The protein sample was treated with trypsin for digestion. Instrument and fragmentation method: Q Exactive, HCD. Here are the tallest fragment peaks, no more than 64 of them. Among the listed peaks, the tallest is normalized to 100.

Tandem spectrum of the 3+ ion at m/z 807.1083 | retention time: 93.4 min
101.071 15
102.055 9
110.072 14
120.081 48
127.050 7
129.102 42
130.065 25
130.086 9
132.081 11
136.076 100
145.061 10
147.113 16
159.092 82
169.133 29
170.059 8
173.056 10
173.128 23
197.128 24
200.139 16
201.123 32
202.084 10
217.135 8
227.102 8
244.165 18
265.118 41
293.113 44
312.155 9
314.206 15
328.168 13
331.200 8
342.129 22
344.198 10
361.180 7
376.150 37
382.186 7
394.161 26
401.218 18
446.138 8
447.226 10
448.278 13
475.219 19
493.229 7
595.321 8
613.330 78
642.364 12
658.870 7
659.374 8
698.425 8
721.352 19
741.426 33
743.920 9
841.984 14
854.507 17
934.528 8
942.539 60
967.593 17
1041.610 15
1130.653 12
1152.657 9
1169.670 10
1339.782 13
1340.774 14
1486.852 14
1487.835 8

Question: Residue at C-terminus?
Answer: It is lysine (K).

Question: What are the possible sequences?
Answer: {"YETVIMPVFGIQVPFHISTIK": "99%"}

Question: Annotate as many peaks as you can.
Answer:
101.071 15 Imm-Q
102.055 9 Imm-E
110.072 14 Imm-H
120.081 48 Imm-F
127.050 7 ?
129.102 42 y1-H2O
130.065 25 ?
130.086 9 y1-NH3
132.081 11 ?
136.076 100 Imm-Y
145.061 10 ?
147.113 16 y1
159.092 82 ?
169.133 29 internal-PV-CO
170.059 8 ?
173.056 10 ?
173.128 23 internal-TV-CO
197.128 24 internal-PV
200.139 16 ?
201.123 32 internal-TV
202.084 10 ?
217.135 8 ?
227.102 8 ?
244.165 18 ?
265.118 41 a2
293.113 44 b2
312.155 9 ?
314.206 15 internal-TVI
328.168 13 internal-MPV
331.200 8 ?
342.129 22 ?
344.198 10 internal-VIM
361.180 7 ?
376.150 37 b3-H2O
382.186 7 internal-PFH
394.161 26 b3
401.218 18 internal-PVFG
446.138 8 ?
447.226 10 ?
448.278 13 y4
475.219 19 b4-H2O
493.229 7 b4
595.321 8 ?
613.330 78 ?
642.364 12 internal-PVFGIQ
658.870 7 ?
659.374 8 ?
698.425 8 y6
721.352 19 ?
741.426 33 ?
743.920 9 y13 2+
841.984 14 y15 2+
854.507 17 ?
934.528 8 ?
942.539 60 y8
967.593 17 ?
1041.610 15 y9
1130.653 12 ?
1152.657 9 ?
1169.670 10 y10
1339.782 13 y12
1340.774 14 y12 iso1
1486.852 14 y13
1487.835 8 ?

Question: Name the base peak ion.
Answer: m/z 136.076 is labelled Imm-Y, which refers to the immonium ion of tyrosine.

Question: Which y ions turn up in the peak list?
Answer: y1, y4, y6, y8, y9, y10, y12, y13 and y15.

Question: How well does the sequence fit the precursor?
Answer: Calculated m/z: 807.1080; error: +0.4 ppm.

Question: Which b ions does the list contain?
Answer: b2, b3 and b4.